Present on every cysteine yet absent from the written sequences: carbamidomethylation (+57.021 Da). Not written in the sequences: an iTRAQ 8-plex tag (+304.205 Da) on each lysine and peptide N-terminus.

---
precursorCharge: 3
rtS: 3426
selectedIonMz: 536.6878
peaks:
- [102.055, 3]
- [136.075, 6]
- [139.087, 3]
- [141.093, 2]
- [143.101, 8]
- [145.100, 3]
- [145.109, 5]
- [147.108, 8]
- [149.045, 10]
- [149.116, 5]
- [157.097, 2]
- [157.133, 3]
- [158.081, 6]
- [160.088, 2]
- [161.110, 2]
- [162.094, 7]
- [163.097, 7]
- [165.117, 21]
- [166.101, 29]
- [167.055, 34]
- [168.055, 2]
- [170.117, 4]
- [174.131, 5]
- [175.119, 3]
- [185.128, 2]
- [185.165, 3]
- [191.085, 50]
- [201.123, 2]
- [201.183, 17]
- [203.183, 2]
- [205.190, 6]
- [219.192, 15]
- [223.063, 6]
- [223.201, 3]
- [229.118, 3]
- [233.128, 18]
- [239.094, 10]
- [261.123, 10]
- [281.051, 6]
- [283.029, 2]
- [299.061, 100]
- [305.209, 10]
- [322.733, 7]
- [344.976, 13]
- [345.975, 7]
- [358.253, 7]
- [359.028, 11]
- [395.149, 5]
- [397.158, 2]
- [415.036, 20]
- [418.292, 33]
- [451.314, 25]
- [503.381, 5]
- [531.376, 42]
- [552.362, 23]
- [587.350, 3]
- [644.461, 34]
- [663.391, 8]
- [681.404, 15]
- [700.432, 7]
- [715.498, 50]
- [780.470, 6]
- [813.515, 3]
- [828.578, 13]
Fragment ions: 102.055 is imm(E), 305.209 is whole tag, 418.292 is b1, 451.314 is y1, 503.381 is a2, 531.376 is b2, 552.362 is y2, 644.461 is b3, 663.391 is y3-H2O, 681.404 is y3, 715.498 is b4, 780.470 is y4, 828.578 is b5
Call: LLLALVETK (0.99)
Modifications: only the fixed ones
Protein's organism: Ctenopharyngodon idella
Stretches of unproven order: none

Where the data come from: The digest was prepared with trypsin. Source instrument: Q Exactive.